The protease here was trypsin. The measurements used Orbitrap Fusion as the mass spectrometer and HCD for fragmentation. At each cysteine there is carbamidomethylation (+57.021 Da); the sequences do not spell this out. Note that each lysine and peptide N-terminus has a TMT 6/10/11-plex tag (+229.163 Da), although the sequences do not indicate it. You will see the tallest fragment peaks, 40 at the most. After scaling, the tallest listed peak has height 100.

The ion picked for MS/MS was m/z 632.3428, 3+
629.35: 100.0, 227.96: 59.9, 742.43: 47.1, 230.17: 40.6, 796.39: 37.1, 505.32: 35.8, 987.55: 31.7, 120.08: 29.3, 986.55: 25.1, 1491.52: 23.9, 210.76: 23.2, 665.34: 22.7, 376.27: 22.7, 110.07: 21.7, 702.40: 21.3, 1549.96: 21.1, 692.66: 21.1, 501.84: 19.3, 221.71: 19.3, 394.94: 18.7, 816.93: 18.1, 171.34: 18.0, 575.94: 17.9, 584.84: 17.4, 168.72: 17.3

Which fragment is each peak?
  376.27 y1
  505.32 y2
  665.34 y3
  796.39 y4
  629.35 b4
  742.43 b5
  986.55 b7
  120.08 imm(F)
  230.17 tag ion

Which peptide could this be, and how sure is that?
GNIDLPFIMCEK
Est. probability: 99%

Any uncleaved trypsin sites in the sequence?
No missed sites.

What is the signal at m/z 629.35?
m/z 629.35 is identified as b4, representing the first 4 residues (GNID), charge 1+.